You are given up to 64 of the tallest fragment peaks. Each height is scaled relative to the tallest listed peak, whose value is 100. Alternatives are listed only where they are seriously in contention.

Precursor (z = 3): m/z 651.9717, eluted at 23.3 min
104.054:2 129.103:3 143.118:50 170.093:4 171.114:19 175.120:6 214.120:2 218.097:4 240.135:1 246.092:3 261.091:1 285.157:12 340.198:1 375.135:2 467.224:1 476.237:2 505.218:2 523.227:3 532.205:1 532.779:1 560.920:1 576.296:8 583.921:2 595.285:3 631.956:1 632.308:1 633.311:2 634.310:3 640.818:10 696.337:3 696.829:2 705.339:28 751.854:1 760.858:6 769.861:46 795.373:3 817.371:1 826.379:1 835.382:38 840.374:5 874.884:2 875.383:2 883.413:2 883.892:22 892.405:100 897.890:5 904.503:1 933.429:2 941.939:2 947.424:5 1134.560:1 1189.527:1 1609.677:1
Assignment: AVNMEEESLRAEQYER
Estimated probability: 0.99
Formula: C80H128N24O31S
Precursor mass error: +1.8 ppm
Explained intensity: 88%
Cleavages seen: 13 of 15
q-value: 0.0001
Protein match: Putative heme d1 biosynthesis radical SAM protein NirJ2 (SAMN02745219_03071, A0A1M6L7A9)
Residues: 181-196
Observed mass: 1952.893 Da
Peak labels: 104.054 = imm M, 143.118 = a2, 171.114 = b2, 175.120 = y1, 214.120 = internal VN, 218.097 = internal NM-CO, 246.092 = internal NM, 261.091 = internal ME, 285.157 = b3, 375.135 = internal NME, 467.224 = y3, 476.237 = y7++, 532.779 = y8++, 576.296 = y9++, 595.285 = y4, 632.308 = y10-NH3++, 640.818 = y10++, 696.337 = y11-H2O++, 696.829 = y11-NH3++, 705.339 = y11++, 760.858 = y12-H2O++, 769.861 = y12++, 795.373 = y6, 817.371 = b14-NH3++, 826.379 = y13-H2O++, 835.382 = y13++, 883.892 = y14-NH3++, 892.405 = y14++, 933.429 = y15-NH3++, 941.939 = y15++, 1134.560 = y9-NH3

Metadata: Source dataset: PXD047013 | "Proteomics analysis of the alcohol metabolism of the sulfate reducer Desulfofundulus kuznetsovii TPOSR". Derived from Desulfofundulus sp. TPOSR. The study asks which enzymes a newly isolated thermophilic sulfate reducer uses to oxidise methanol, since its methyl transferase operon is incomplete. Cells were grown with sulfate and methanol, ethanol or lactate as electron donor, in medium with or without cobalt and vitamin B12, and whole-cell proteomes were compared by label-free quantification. The sample: strain: TPOSR (DSM 110707); genome: GCF_011393055.1; material: cells; treatment: lactate (20 mM) as electron donor; time: mid-exponential phase. Proteolysis: trypsin. Fragmentation by HCD; spectra measured on Orbitrap Exploris 480.